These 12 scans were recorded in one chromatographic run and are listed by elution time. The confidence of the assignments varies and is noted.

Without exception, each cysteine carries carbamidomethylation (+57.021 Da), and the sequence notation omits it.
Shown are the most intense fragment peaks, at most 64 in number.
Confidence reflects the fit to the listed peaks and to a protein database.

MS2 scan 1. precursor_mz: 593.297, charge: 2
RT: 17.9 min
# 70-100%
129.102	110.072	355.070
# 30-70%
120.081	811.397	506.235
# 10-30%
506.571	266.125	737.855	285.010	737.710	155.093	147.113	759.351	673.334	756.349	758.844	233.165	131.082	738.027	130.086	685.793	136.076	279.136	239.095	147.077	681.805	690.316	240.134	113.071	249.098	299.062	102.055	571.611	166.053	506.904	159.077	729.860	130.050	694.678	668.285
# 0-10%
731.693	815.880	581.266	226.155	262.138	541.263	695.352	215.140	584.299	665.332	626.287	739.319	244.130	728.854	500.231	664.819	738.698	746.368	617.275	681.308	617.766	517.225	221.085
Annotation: none
Suggested sequence: no peptide assigned
Precursor neutral mass: 1184.579 Da

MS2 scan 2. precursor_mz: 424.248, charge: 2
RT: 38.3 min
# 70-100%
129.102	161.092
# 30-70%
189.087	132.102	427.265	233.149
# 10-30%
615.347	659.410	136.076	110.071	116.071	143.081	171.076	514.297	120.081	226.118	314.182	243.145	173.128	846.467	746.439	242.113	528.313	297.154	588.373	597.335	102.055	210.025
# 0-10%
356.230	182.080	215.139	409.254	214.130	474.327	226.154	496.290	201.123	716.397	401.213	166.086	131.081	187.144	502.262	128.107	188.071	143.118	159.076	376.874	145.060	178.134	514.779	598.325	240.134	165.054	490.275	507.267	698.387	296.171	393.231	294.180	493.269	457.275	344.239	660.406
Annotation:
| m/z | ion |
|---|---|
| 132.102 | y1 |
| 233.149 | y2 |
| 474.327 | y4 |
| 588.373 | y5 |
| 659.410 | y6 |
| 746.439 | y7 |
| 189.087 | b2 |
| 502.262 | b5 |
| 615.347 | b6 |
| 716.397 | b7 |
| 215.139 | y2-H2O |
| 171.076 | b2-H2O |
| 242.113 | b3-H2O |
| 597.335 | b6-H2O |
| 598.325 | b6-NH3 |
| 698.387 | b7-H2O |
| 161.092 | a2 |
| 314.182 | int(ANK) |
| 356.230 | int(NKI) |
| 401.213 | int(SANK) |
| 427.265 | int(ANKI) |
| 457.275 | int(NKIT) |
Suggested sequence: TSANKITL - 0.99
PTMs: none | Precursor neutral mass: 846.481 Da

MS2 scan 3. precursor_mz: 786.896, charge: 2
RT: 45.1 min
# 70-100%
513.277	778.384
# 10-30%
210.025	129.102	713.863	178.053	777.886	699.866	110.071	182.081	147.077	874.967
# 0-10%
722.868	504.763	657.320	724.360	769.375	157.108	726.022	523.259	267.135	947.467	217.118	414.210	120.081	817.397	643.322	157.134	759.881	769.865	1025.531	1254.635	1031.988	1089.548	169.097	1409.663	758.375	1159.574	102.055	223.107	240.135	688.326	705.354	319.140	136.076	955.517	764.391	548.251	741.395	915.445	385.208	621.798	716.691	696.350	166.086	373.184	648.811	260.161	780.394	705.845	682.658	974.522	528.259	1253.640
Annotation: none
Suggested sequence: unknown
Precursor neutral mass: 1571.777 Da

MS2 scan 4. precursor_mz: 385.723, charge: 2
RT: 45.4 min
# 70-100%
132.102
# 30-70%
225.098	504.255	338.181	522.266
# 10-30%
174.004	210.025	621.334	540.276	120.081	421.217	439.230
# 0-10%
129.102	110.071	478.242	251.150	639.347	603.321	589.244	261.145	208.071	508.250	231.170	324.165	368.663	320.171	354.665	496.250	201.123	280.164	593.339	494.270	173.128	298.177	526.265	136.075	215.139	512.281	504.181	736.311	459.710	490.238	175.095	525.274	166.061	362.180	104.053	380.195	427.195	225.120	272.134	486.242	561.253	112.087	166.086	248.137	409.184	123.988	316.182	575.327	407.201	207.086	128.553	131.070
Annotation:
| m/z | ion |
|---|---|
| 132.102 | y1 |
| 231.170 | y2 |
| 225.098 | b2 |
| 338.181 | b3 |
| 439.230 | b4 |
| 540.276 | b5 |
| 639.347 | b6 |
| 207.086 | b2-H2O |
| 421.217 | b4-H2O |
| 522.266 | b5-H2O |
| 621.334 | b6-H2O |
| 512.281 | a5 |
| 173.128 | int(TV-CO) |
| 201.123 | int(TV) |
| 215.139 | int(IT) |
| 251.150 | int(HI) |
| 110.071 | immonium H |
Suggested sequence: SHITTVL - 0.85
PTMs: none | Precursor neutral mass: 769.431 Da

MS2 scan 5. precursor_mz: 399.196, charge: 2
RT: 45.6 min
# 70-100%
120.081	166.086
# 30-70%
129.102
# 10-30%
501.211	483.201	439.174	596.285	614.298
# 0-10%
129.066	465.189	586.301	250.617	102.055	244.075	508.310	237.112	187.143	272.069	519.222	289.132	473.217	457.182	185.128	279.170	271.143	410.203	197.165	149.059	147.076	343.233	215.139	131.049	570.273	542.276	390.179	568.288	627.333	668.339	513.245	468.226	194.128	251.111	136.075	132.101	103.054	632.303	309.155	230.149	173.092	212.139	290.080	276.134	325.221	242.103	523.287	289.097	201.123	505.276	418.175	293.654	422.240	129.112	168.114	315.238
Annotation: none
Suggested sequence: no peptide assigned
Precursor neutral mass: 796.377 Da

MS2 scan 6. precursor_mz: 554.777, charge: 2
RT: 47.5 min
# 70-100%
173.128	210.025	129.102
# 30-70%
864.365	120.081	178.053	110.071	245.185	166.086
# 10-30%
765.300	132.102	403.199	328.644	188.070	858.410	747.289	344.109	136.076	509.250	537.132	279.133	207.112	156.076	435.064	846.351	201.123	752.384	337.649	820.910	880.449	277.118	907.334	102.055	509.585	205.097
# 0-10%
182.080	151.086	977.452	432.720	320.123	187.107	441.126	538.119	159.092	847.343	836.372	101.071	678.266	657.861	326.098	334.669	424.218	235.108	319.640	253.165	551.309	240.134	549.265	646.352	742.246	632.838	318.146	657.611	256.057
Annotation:
| m/z | ion |
|---|---|
| 132.102 | y1 |
| 245.185 | y2 |
| 678.266 | b5 |
| 765.300 | b6 |
| 864.365 | b7 |
| 977.452 | b8 |
| 747.289 | b6-H2O |
| 846.351 | b7-H2O |
| 847.343 | b7-NH3 |
| 836.372 | a7 |
| 101.071 | immonium Q |
Suggested sequence: KCQTCSVIL - 0.90
PTMs: only the fixed ones | Precursor neutral mass: 1107.539 Da

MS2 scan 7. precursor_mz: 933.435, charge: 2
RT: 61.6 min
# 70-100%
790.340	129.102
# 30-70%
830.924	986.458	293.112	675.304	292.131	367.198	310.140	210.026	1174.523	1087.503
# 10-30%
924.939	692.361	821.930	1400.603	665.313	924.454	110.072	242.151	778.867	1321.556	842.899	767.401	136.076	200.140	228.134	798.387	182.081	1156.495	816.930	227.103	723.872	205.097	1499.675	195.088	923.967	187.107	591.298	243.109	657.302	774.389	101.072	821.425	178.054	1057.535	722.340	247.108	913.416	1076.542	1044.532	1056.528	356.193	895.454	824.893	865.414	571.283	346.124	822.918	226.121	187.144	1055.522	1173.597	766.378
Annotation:
| m/z | ion |
|---|---|
| 182.081 | y1 |
| 310.140 | y2 |
| 665.313 | y5 |
| 1076.542 | y9 |
| 675.304 | b6 |
| 790.340 | b7 |
| 986.458 | b9 |
| 1087.503 | b10 |
| 722.340 | b13 2+ |
| 778.867 | b14 2+ |
| 842.899 | b15 2+ |
| 292.131 | y2-H2O |
| 293.112 | y2-NH3 |
| 1174.523 | y10-NH3 |
| 226.121 | b2-H2O |
| 227.103 | b2-NH3 |
| 657.302 | b6-H2O |
| 924.939 | prec-NH3 2+ |
| 356.193 | int(QNL) |
| 101.072 | immonium Q |
| 136.076 | immonium Y |
Suggested sequence: KDACTVDPVTNQNLQY - 0.99
PTMs: only the fixed ones | Precursor neutral mass: 1864.855 Da

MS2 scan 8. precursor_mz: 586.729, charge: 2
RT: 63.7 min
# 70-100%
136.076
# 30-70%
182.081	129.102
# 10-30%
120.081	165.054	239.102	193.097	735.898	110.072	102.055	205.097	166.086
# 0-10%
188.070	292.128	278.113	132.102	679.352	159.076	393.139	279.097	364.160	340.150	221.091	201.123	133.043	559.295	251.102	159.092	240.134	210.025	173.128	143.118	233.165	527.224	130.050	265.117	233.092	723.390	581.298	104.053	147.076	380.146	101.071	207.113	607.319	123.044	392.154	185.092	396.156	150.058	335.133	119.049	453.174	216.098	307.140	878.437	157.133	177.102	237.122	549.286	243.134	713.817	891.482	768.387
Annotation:
| m/z | ion |
|---|---|
| 182.081 | y1 |
| 239.102 | y2 |
| 340.150 | y3 |
| 278.113 | b3 |
| 335.133 | b4 |
| 392.154 | b5 |
| 221.091 | y2-H2O |
| 307.140 | a4 |
| 364.160 | a5 |
| 380.146 | int(DYT) |
| 393.139 | int(GGYD) |
| 136.076 | immonium Y |
Suggested sequence: GGYGGYDYTGY - 0.95
PTMs: none | Precursor neutral mass: 1171.443 Da

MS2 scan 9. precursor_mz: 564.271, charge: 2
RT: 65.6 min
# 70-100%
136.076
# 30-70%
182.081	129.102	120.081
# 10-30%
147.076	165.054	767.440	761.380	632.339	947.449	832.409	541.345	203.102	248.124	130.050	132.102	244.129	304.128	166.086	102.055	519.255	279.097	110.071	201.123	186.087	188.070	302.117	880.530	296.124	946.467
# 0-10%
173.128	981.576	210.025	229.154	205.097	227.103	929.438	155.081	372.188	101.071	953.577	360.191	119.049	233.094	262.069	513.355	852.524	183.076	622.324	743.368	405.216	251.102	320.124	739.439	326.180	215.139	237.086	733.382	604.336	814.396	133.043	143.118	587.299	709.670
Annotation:
| m/z | ion |
|---|---|
| 182.081 | y1 |
| 296.124 | y2 |
| 372.188 | b4 |
| 519.255 | b5 |
| 632.339 | b6 |
| 761.380 | b7 |
| 946.467 | b9 |
| 279.097 | y2-NH3 |
| 743.368 | b7-H2O |
| 929.438 | b9-NH3 |
| 733.382 | a7 |
| 320.124 | int(GDF) |
| 102.055 | immonium E |
| 120.081 | immonium F |
| 136.076 | immonium Y |
Suggested sequence: KAGDFLEANY - 0.90
PTMs: none | Precursor neutral mass: 1126.527 Da

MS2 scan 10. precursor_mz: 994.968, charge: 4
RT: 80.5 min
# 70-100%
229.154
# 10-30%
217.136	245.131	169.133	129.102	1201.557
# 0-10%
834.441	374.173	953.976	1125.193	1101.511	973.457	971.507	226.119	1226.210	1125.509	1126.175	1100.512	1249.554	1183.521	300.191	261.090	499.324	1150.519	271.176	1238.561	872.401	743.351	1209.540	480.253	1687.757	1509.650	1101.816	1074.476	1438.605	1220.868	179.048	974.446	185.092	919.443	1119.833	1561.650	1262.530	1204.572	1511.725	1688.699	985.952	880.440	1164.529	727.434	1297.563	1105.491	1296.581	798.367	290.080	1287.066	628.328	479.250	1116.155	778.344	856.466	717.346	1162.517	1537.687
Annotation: none
Suggested sequence: unknown
Precursor neutral mass: 3975.843 Da

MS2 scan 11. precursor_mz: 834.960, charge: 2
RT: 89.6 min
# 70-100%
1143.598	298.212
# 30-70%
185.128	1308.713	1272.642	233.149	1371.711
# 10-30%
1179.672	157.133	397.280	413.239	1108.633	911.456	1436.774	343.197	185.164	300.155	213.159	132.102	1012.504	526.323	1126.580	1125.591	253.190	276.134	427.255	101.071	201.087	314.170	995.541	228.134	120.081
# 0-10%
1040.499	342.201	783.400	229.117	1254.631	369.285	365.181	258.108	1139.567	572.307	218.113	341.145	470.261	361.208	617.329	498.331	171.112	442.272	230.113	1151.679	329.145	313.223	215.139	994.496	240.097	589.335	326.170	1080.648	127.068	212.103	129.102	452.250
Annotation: none
Suggested sequence: unassigned
Precursor neutral mass: 1667.905 Da

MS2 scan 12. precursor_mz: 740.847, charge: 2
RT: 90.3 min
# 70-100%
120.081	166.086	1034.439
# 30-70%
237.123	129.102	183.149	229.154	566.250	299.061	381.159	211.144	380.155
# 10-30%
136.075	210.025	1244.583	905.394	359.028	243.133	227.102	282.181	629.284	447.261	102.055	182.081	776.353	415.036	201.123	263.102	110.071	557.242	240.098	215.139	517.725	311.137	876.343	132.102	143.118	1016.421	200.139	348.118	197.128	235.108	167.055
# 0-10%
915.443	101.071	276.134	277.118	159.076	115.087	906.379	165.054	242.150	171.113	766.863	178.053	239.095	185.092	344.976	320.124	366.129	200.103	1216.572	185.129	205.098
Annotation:
| m/z | ion |
|---|---|
| 166.086 | y1 |
| 237.123 | y2 |
| 447.261 | y4 |
| 629.284 | b7 |
| 776.353 | b8 |
| 905.394 | b9 |
| 1034.439 | b10 |
| 517.725 | b10 2+ |
| 566.250 | b11 2+ |
| 1244.583 | b12 |
| 1016.421 | b10-H2O |
| 557.242 | b11-H2O 2+ |
| 282.181 | int(PIA) |
| 320.124 | int(GDF) |
| 102.055 | immonium E |
| 120.081 | immonium F |
Suggested sequence: KSSGPGDFEEPIAF - 0.98
PTMs: none | Precursor neutral mass: 1479.679 Da

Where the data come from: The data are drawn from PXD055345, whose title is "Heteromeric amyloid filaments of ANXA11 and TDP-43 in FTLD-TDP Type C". The specimen is from Homo sapiens. The digestion used chymotrypsin. Precursors were fragmented using HCD; instrument: Q Exactive Plus.